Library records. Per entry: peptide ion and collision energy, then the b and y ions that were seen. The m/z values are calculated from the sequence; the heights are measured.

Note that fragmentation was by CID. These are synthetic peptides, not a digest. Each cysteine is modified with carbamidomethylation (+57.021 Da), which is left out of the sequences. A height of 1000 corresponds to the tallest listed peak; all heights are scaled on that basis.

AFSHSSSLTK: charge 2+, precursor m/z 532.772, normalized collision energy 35
{219.1128, 91} [b2]
{248.1605, 69} [y2]
{268.1579, 1} [y5++]
{306.1448, 43} [b3]
{309.1375, 2} [b6++]
{311.6740, 8} [y6++]
{361.2445, 20} [y3]
{380.2034, 276} [y7++]
{409.1956, 7} [b8++]
{423.7194, 1000} [y8++]
{443.2037, 88} [b4]
{448.2766, 52} [y4]
{459.7194, 20} [b9++]
{497.2536, 220} [y9++]
{535.3086, 6} [y5]
{617.2678, 20} [b6]
{622.3406, 467} [y6]
{704.2998, 20} [b7]
{759.3995, 223} [y7]
{817.3839, 78} [b8]
{846.4316, 465} [y8]
{918.4316, 110} [b9]
{993.5000, 2} [y9]

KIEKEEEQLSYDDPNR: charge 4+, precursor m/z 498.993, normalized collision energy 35
{167.1128, 6} [b4+++]
{175.1190, 31} [y1]
{186.1181, 4} [b3++]
{193.6110, 96} [y3++]
{210.1270, 2} [b5+++]
{242.1863, 15} [b2]
{250.1656, 4} [b4++]
{251.1244, 85} [y4++]
{253.1412, 3} [b6+++]
{289.1619, 52} [y2]
{296.1554, 5} [b7+++]
{308.6379, 72} [y5++]
{314.6869, 10} [b5++]
{338.8416, 7} [b8+++]
{371.2289, 46} [b3]
{376.5363, 34} [b9+++]
{379.2082, 10} [b6++]
{386.2146, 517} [y3]
{390.1696, 109} [y6++]
{433.6856, 42} [y7++]
{443.7295, 24} [b7++]
{459.9014, 26} [b11+++]
{490.2276, 1000} [y8++]
{499.3239, 1} [b4]
{507.7588, 92} [b8++]
{536.5860, 133} [b13+++]
{541.5813, 21} [y13+++]
{554.2569, 25} [y9++]
{564.3008, 387} [b9++]
{568.9370, 31} [b14+++]
{606.9512, 14} [b15+++]
{607.8168, 351} [b10++]
{616.2686, 222} [y5]
{622.2902, 59} [y15+++]
{628.3665, 17} [b5]
{689.3484, 338} [b11++]
{746.8619, 215} [b12++]
{747.8208, 72} [y12++]
{757.4091, 15} [b6]
{779.3318, 81} [y6]
{804.3754, 227} [b13++]
{866.3639, 8} [y7]
{876.3896, 1} [y14++]
{886.4517, 2} [b7]
{979.4479, 1} [y8]
{1014.5102, 1} [b8]
{1107.5065, 1} [y9]
{1127.5942, 1} [b9]
{1214.6263, 1} [b10]
{1236.5491, 1} [y10]

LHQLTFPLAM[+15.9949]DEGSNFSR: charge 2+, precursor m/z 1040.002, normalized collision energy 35
{379.2088, 105} [b3]
{409.2194, 13} [y3]
{492.2929, 57} [b4]
{511.2951, 4} [b9++]
{523.2623, 26} [y4]
{565.2325, 6} [y10++]
{593.3406, 72} [b5]
{610.2944, 22} [y5]
{621.7746, 3} [y11++]
{642.3263, 2} [b11++]
{667.3158, 84} [y6]
{670.3010, 39} [y12++]
{735.3583, 9} [b13++]
{740.4090, 332} [b6]
{794.3590, 16} [y14++]
{796.3584, 204} [y7]
{835.8958, 3} [b15++]
{837.4617, 23} [b7]
{850.9011, 12} [y15++]
{909.4300, 26} [b16++]
{911.3854, 84} [y8]
{914.9304, 139} [y16++]
{950.5458, 67} [b8]
{952.9460, 18} [b17++]
{983.4598, 110} [y17++]
{1021.5829, 150} [b9]
{1058.4208, 78} [y9]
{1129.4579, 103} [y10]
{1168.6183, 35} [b10]
{1242.5419, 32} [y11]
{1283.6453, 70} [b11]
{1339.5947, 1000} [y12]
{1412.6879, 39} [b12]
{1469.7094, 22} [b13]
{1486.6631, 284} [y13]
{1556.7413, 7} [b14]
{1587.7108, 175} [y14]
{1670.7843, 8} [b15]
{1700.7948, 114} [y15]
{1817.8527, 13} [b16]
{1828.8534, 61} [y16]
{1904.8848, 17} [b17]
{1965.9124, 2} [y17]

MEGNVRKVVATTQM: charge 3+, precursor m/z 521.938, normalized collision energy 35
{150.0583, 22} [y1]
{261.0904, 49} [b2]
{278.1169, 15} [y2]
{318.1118, 6} [b3]
{344.1658, 5} [b6++]
{379.1646, 9} [y3]
{408.2133, 9} [b7++]
{432.1548, 4} [b4]
{439.2442, 4} [y8++]
{480.2122, 10} [y4]
{507.2817, 41} [b9++]
{517.2948, 2} [y9++]
{531.2231, 8} [b5]
{542.8002, 15} [b10++]
{551.2494, 5} [y5]
{566.8290, 3} [y10++]
{593.3240, 38} [b11++]
{623.8505, 5} [y11++]
{643.8479, 133} [b12++]
{650.3178, 10} [y6]
{652.3612, 115} [y12++]
{687.3243, 9} [b6]
{707.8772, 1000} [b13++]
{716.8824, 93} [y13++]
{749.3862, 2} [y7]
{815.4193, 2} [b7]
{877.4811, 17} [y8]
{914.4877, 4} [b8]
{1013.5561, 1} [b9]
{1084.5931, 1} [b10]
{1185.6409, 1} [b11]
{1286.6885, 1} [b12]

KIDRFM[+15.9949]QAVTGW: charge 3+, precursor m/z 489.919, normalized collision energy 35
{179.1103, 1} [b3++]
{205.0972, 242} [y1]
{242.1863, 1} [b2]
{262.1186, 225} [y2]
{330.6950, 1} [b5++]
{357.2133, 1} [b3]
{363.1663, 225} [y3]
{404.2127, 3} [b6++]
{462.2347, 17} [y4]
{468.2420, 19} [b7++]
{503.7606, 19} [b8++]
{513.3143, 1} [b4]
{533.2719, 3} [y5]
{553.2948, 548} [b9++]
{603.8186, 584} [b10++]
{613.7848, 2} [y10++]
{632.3293, 1000} [b11++]
{661.3304, 20} [y6]
{807.4182, 1} [b6]
{935.4767, 1} [b7]
{1006.5139, 1} [b8]

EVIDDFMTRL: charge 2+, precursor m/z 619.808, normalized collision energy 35
{229.1183, 117} [b2]
{288.2030, 107} [y2]
{334.1834, 14} [y5++]
{342.2024, 54} [b3]
{389.2507, 303} [y3]
{457.2293, 32} [b4]
{505.7524, 194} [y8++]
{520.2912, 331} [y4]
{554.2606, 1000} [b9++]
{572.2562, 40} [b5]
{667.3596, 179} [y5]
{719.3246, 56} [b6]
{782.3865, 151} [y6]
{850.3651, 36} [b7]
{897.4135, 314} [y7]
{951.4128, 29} [b8]
{1010.4976, 225} [y8]
{1107.5139, 24} [b9]
{1109.5659, 1} [y9]

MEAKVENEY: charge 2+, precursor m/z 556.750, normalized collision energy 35
{182.0812, 223} [y1]
{261.0904, 360} [b2]
{311.1237, 45} [y2]
{332.1275, 137} [b3]
{401.6918, 21} [b7++]
{425.1667, 191} [y3]
{460.2224, 99} [b4]
{466.2131, 877} [b8++]
{491.2298, 7} [y8++]
{653.2777, 125} [y5]
{688.3334, 378} [b6]
{781.3727, 156} [y6]
{802.3763, 193} [b7]
{852.4098, 1000} [y7]
{931.4189, 791} [b8]
{981.4524, 205} [y8]

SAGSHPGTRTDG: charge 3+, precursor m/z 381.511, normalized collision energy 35
{159.0764, 88} [b2]
{191.0663, 1} [y2]
{216.0979, 2} [b3]
{220.5981, 1} [b5++]
{269.1244, 1} [b6++]
{275.1350, 1} [y5++]
{297.6352, 4} [b7++]
{303.1299, 14} [b4]
{303.6457, 116} [y6++]
{352.1721, 92} [y7++]
{420.7016, 13} [y8++]
{440.1888, 15} [b5]
{448.2150, 1} [y4]
{464.2176, 13} [y9++]
{476.7334, 2} [b10++]
{492.7283, 1000} [y10++]
{528.2469, 65} [y11++]
{534.2469, 1} [b11++]
{537.2416, 2} [b6]
{549.2627, 1} [y5]
{594.2631, 1} [b7]
{606.2842, 1} [y6]
{695.3107, 1} [b8]
{703.3369, 9} [y7]
{840.3959, 1} [y8]

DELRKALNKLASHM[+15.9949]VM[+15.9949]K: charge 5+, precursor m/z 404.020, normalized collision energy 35
{147.1128, 99} [y1]
{197.1120, 48} [y3++]
{226.4418, 83} [y5+++]
{238.4695, 211} [b6+++]
{245.0768, 224} [b2]
{255.4525, 16} [y6+++]
{257.6346, 17} [b4++]
{270.6296, 187} [y4++]
{276.1642, 78} [b7+++]
{279.1315, 28} [y7+++]
{294.1482, 114} [y2]
{314.1785, 23} [b8+++]
{316.8262, 625} [y8+++]
{321.6821, 31} [b5++]
{339.1591, 258} [y5++]
{357.2007, 151} [b6++]
{358.1609, 163} [b3]
{359.5245, 109} [y9+++]
{382.6751, 448} [y6++]
{393.2166, 407} [y3]
{397.5388, 233} [y10+++]
{413.7427, 109} [b7++]
{418.1937, 1000} [y7++]
{418.2506, 1000} [b11+++]
{435.2336, 209} [y11+++]
{447.2613, 59} [b12+++]
{458.9126, 620} [y12+++]
{470.7642, 148} [b8++]
{474.7357, 460} [y8++]
{492.9476, 389} [b13+++]
{501.6109, 152} [y13+++]
{514.2620, 119} [b4]
{534.8116, 872} [b9++]
{540.2520, 249} [y4]
{541.9594, 178} [b14+++]
{553.6446, 46} [y14+++]
{574.9822, 86} [b15+++]
{591.3393, 24} [y15+++]
{591.3537, 24} [b10++]
{595.8046, 25} [y10++]
{623.9940, 26} [b16+++]
{634.3535, 15} [y16+++]
{642.3569, 30} [b5]
{652.3467, 25} [y11++]
{670.3882, 6} [b12++]
{677.3109, 52} [y5]
{687.8652, 2} [y12++]
{713.3940, 14} [b6]
{764.3430, 17} [y6]
{812.4354, 2} [b14++]
{826.4781, 12} [b7]
{835.3801, 4} [y7]
{886.5053, 1} [y15++]
{935.4873, 1} [b16++]
{940.5211, 8} [b8]
{948.4641, 3} [y8]

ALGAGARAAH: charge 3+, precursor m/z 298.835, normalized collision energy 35
{156.0768, 4} [y1]
{185.1284, 137} [b2]
{227.1139, 4} [y2]
{242.1499, 4} [b3]
{263.1483, 1} [y5++]
{291.6590, 9} [y6++]
{299.1770, 18} [b7++]
{313.1870, 1} [b4]
{327.1775, 10} [y7++]
{334.6956, 5} [b8++]
{355.6883, 1000} [y8++]
{412.2303, 27} [y9++]
{454.2521, 1} [y4]
{582.3107, 1} [y6]

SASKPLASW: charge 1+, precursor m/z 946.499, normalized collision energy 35
{292.1292, 8} [y2]
{363.1663, 29} [y3]
{374.2034, 18} [b4]
{471.2562, 22} [b5]
{476.2504, 8} [y4]
{573.3031, 1000} [y5]
{584.3402, 184} [b6]
{655.3774, 467} [b7]
{701.3981, 156} [y6]
{742.4094, 466} [b8]
{788.4301, 210} [y7]
{859.4672, 15} [y8]